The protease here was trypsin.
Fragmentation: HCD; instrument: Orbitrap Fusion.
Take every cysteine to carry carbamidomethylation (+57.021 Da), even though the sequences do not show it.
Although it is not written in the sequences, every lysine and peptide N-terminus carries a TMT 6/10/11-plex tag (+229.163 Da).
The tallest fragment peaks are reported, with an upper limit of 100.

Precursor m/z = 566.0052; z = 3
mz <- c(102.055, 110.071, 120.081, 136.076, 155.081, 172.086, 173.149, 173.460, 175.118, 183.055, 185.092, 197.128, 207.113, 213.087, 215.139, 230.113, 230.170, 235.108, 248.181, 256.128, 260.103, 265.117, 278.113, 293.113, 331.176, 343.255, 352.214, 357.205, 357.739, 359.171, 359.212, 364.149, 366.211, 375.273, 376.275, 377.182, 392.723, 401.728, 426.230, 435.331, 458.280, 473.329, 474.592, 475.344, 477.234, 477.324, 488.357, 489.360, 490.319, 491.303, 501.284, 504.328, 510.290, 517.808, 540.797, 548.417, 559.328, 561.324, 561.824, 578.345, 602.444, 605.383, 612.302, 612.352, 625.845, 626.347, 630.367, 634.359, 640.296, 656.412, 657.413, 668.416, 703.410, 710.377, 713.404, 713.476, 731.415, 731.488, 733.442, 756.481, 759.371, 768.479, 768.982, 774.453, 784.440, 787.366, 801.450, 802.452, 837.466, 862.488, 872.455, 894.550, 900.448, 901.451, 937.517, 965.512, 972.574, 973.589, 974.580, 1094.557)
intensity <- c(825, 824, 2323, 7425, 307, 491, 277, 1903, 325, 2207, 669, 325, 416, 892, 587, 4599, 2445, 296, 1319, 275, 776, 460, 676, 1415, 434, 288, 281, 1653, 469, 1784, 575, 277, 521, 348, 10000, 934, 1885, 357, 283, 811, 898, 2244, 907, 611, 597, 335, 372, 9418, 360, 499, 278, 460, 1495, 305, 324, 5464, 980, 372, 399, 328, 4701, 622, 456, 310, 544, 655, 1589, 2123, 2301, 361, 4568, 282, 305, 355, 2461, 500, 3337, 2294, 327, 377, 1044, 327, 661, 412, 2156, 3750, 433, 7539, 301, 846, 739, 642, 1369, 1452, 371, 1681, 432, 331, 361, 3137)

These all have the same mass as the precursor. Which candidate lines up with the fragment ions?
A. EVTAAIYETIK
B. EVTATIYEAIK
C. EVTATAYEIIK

C, sequence EVTATAYEIIK. How many b and y ions match? 6 for A, 7 for B and 13 for C.

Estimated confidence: almost certain
Peak assignments: 376.275 is y1 | 489.360 is y2 | 602.444 is y3 | 731.488 is y4 | 894.550 is y5 | 359.212 is b1 | 458.280 is b2 | 559.328 is b3 | 630.367 is b4 | 731.415 is b5 | 802.452 is b6 | 965.512 is b7 | 1094.557 is b8 | 713.476 is y4-H2O | 612.352 is b4-H2O | 713.404 is b5-H2O | 784.440 is b6-H2O | 774.453 is a6 | 937.517 is a7 | 207.113 is internal-AY-CO | 235.108 is internal-AY | 265.117 is internal-YE-CO | 293.113 is internal-YE | 364.149 is internal-AYE | 477.234 is internal-AYEI | 102.055 is immonium E | 136.076 is immonium Y | 230.170 is whole tag